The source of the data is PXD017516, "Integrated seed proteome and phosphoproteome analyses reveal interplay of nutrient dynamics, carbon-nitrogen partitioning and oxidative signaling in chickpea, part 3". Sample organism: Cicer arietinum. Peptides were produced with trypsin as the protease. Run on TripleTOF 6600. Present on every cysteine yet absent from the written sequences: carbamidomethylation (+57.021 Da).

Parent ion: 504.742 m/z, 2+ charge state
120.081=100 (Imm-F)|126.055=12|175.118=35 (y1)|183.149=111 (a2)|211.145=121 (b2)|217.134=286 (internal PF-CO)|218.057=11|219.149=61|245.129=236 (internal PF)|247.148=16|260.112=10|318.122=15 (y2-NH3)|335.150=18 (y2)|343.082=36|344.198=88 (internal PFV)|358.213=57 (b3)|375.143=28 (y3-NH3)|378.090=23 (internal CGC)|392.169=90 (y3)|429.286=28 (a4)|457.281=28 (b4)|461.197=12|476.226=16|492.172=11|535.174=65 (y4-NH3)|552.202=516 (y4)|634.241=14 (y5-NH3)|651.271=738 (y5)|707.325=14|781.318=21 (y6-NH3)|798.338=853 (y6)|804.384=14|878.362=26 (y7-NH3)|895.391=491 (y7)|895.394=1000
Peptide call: IPFVCGCR
Confidence: 99%
Modifications: only the fixed ones | Protein's organism: Cicer arietinum | Observed mass: 1007.469 Da